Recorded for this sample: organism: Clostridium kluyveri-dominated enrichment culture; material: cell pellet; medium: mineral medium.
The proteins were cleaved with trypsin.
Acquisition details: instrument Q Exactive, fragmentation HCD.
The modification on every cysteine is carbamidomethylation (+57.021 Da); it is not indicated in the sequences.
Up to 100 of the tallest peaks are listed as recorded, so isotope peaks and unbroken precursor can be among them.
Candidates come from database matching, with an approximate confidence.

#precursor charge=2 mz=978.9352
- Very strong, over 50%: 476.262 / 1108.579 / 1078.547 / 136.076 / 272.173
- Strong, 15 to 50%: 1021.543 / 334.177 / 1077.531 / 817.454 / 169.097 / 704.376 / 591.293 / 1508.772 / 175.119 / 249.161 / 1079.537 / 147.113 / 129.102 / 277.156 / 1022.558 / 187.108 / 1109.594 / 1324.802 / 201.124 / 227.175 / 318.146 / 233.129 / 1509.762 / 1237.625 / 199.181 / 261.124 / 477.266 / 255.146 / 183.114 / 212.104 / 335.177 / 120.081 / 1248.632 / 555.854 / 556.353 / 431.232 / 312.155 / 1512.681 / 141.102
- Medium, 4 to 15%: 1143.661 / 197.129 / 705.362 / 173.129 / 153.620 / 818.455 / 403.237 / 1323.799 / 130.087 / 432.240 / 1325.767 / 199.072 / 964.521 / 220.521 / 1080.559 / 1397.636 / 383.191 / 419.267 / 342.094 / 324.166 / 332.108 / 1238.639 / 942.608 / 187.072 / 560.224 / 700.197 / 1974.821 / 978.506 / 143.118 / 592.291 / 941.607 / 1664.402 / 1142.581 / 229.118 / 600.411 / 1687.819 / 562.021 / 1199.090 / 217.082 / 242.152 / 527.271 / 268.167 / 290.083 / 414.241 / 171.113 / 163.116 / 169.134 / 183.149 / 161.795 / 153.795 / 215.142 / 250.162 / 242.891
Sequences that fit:
- LSEDDCESGFLLDGFPR - 0.99
Mods: only the fixed ones
Chemical formula: C84H125N21O31S
Calculated monoisotopic mass: 1955.8571 Da
Error: -0.6 ppm
Explained intensity: 35%
Measured neutral mass: 1955.856 Da
Order taken from the database: L1-S2, E3-D4, G14-F15
Fragment matches:
175.119: y1
272.173: y2
476.262: y4
591.293: y5
704.376: y6
817.454: y7
964.521: y8
1021.543: y9
1108.579: y10
1237.625: y11
1397.636: y12
1512.681: y13
201.124: b2
560.224: b5
255.146: y2-NH3
183.114: b2-H2O
312.155: b3-H2O
173.129: a2
332.108: internal SED
120.081: imm F
477.266: y4 isotope
592.291: y5 isotope
818.455: y7 isotope
1238.639: y11 isotope